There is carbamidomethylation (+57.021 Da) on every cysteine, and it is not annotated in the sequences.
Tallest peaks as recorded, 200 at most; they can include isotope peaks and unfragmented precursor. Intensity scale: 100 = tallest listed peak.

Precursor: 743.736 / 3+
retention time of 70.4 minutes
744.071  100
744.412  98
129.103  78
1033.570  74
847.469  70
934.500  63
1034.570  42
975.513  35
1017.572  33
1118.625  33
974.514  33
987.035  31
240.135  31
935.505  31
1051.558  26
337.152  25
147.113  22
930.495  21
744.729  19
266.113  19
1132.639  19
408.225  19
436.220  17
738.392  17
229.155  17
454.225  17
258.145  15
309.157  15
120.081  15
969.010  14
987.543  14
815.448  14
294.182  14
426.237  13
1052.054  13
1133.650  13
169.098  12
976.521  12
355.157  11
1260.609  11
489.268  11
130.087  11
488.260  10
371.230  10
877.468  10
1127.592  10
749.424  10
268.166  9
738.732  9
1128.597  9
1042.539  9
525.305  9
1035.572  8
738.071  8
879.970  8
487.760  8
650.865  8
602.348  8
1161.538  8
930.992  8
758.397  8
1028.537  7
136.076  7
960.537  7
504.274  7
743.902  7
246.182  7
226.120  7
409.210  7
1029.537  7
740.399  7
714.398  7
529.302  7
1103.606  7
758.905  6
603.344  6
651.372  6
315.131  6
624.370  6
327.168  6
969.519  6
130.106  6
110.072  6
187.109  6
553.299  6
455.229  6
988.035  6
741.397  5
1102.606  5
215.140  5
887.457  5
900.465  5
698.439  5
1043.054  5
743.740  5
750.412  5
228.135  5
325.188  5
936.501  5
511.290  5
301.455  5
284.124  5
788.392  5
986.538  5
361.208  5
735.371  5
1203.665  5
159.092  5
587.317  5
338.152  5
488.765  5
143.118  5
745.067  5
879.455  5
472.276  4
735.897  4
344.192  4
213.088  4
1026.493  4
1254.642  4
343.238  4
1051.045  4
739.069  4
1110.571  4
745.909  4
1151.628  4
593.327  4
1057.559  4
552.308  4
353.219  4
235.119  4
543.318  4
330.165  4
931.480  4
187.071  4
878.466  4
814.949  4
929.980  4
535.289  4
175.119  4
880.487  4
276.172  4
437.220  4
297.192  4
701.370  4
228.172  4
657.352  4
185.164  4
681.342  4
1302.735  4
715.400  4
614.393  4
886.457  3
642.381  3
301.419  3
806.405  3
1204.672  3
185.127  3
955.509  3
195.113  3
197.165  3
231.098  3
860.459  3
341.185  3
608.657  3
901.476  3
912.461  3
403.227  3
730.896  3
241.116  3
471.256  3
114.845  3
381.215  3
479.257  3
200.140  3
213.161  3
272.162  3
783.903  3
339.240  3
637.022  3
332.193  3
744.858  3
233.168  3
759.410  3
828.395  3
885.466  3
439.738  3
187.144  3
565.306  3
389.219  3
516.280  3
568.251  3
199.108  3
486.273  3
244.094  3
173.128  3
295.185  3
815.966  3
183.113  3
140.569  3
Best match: KELTELGEQVKPHFEGIFK
Assignment confidence: secure
Mods: none | Elemental formula: C103H161N25O30 | Theoretical neutral mass: 2228.1841 Da | Share of listed intensity explained: 25% | Bonds covered: 15 of 18 | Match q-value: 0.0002 | Measured neutral mass: 2228.186 Da | Residues the ladder does not order: G7-E8, E15-I17
Identified fragments:
147.113 y1
294.182 y2
593.327 y5
740.399 y6
877.468 y7
974.514 y8
487.760 y8^2+
1102.606 y9
758.397 y13^2+
814.949 y14^2+
879.455 y15^2+
929.980 y16^2+
986.538 y17^2+
1051.045 y18^2+
258.145 b2
371.230 b3
472.276 b4
714.398 b6
900.465 b8
1028.537 b9
1127.592 b10
129.103 y1-18
130.087 y1-17
276.172 y2-18
1042.539 y18-17^2+
240.135 b2-18
241.116 b2-17
353.219 b3-18
1110.571 b10-17
343.238 a3
738.071 p-17^3+
743.740 p^3+
315.131 internal GEQ
568.251 internal PHFEG
110.072 imm(H)
120.081 imm(F)
130.106 y1-18 iso1
295.185 y2 iso1
715.400 b6 iso1
741.397 y6 iso1
758.905 y13^2+ iso1
759.410 y13^2+ iso2
878.466 y7 iso1
901.476 b8 iso1
975.513 y8 iso1
976.521 y8 iso2
1029.537 b9 iso1
1103.606 y9 iso1
1128.597 b10 iso1

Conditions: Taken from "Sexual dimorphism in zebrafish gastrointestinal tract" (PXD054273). Sample species: Danio rerio. Proteins were proteolysed with trypsin. The mass spectrometer used was Q Exactive HF, with HCD as the fragmentation method.